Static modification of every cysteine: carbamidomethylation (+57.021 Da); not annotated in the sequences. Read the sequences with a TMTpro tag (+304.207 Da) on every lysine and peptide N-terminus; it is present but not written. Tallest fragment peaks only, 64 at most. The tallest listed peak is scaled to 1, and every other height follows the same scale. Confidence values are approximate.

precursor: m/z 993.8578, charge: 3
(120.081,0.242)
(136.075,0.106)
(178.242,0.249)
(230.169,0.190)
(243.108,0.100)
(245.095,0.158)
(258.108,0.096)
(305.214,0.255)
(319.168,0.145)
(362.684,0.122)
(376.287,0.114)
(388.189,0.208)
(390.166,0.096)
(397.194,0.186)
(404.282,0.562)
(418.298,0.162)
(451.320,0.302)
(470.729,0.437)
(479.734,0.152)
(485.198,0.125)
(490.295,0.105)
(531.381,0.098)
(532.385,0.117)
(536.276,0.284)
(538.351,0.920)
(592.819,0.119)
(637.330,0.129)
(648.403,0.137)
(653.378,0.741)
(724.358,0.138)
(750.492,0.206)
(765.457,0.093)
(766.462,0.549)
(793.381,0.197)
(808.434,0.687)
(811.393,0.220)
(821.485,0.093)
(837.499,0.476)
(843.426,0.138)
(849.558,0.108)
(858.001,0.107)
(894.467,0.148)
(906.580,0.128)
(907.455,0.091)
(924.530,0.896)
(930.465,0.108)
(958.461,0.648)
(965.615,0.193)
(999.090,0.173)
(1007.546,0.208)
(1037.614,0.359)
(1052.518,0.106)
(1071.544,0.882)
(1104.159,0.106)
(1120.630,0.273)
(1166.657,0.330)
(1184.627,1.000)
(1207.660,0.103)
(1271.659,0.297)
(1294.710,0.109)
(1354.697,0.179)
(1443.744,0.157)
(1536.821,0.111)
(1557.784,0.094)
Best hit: GQM(ox)SSFLLSTANQQEISALDSK, near certain, 99%
PTMs: oxidation on M3 | Chemical formula: C115[13C]14H213N29[15N]4O44S | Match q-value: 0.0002 | Species: Homo sapiens | Observed mass: 2978.552 Da
Labelled peaks: 451.320 y1, 538.351 y2, 653.378 y3, 766.462 y4, 837.499 y5, 924.530 y6, 1037.614 y7, 1166.657 y8, 1294.710 y9, 1536.821 y11, 490.295 b2, 637.330 b3, 724.358 b4, 811.393 b5, 958.461 b6, 1071.544 b7, 1184.627 b8, 1271.659 b9, 1443.744 b11, 1557.784 b12, 793.381 b5-H2O, 894.467 b6-CH4SO, 1007.546 b7-CH4SO, 1120.630 b8-CH4SO, 1207.660 b9-CH4SO, 1354.697 b10-H2O, 930.465 a6, 243.108 int(NQ), 258.108 int(QE), 120.081 imm F, 305.214 tag ion

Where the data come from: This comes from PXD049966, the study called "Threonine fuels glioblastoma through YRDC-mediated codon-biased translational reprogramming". The sample derives from Homo sapiens. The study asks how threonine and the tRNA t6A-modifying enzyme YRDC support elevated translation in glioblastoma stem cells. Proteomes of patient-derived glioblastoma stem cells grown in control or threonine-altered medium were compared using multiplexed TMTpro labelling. Sample details: strain: GSC456; material: glioblastoma stem cells; health: glioblastoma; fraction: 04. For digestion, trypsin was used. The peptide ions were fragmented by HCD; the mass spectrometer was Orbitrap Fusion Lumos.